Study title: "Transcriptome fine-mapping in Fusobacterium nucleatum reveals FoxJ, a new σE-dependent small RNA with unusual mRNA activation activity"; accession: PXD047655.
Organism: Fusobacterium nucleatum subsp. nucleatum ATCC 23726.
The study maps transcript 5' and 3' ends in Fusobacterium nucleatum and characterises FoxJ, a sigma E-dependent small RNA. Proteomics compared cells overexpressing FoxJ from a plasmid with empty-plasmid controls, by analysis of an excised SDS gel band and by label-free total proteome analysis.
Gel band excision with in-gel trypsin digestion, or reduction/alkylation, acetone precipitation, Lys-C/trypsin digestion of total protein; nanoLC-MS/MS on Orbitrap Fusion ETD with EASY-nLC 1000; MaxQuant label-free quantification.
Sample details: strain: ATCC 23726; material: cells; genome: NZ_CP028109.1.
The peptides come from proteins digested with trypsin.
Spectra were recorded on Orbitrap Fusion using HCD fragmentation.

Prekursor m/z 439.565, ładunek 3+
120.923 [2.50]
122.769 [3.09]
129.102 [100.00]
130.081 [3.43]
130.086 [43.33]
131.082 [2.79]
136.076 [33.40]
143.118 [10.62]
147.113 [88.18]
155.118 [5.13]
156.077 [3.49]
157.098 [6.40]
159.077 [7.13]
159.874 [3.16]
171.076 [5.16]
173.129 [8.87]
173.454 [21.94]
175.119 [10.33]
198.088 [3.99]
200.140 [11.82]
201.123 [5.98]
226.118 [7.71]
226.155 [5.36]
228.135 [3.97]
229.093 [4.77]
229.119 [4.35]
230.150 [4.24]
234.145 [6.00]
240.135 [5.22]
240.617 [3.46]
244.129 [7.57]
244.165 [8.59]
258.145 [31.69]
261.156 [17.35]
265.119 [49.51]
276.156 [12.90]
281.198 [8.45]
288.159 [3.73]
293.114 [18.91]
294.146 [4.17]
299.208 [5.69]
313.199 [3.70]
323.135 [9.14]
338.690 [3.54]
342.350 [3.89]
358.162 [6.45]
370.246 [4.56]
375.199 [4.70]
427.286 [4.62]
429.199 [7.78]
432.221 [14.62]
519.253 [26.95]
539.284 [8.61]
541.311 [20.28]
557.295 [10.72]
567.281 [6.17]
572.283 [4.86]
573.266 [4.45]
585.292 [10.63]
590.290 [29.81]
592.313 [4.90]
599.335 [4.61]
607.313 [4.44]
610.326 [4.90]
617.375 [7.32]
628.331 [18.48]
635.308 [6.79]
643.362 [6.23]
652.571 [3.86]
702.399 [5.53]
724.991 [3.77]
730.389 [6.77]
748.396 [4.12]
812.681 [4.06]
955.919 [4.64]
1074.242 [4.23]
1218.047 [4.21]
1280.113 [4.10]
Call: AKVEEAVASGNNK
Assignment confidence: very high, 99%
Alternatives: -
Modified residues: none | Chemical formula: C54H93N17O21 | Calculated mass: 1315.6732 Da | Share of listed intensity explained: 53% | Bond coverage: 10 of 12 | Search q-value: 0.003 | Protein: Small ribosomal subunit protein uS19 (rpsS, Q8RIF9) | Observed mass: 1315.673 Da | Termini: one end was not made by the enzyme
Ion assignments:
129.10: y1-H2O
130.09: y1-NH3
131.08: y2^2
147.11: y1
200.14: b2
240.14: int VAS-H2O
244.13: y2-NH3
258.15: int VAS
261.16: y2
281.20: b3-H2O
299.21: b3
358.16: int VEE
375.20: y3
429.20: int VEEA
432.22: y4
519.25: y5
539.28: b5-H2O
557.30: b5
572.28: y6-H2O
573.27: y6-NH3
590.29: y6
610.33: b6-H2O
628.33: b6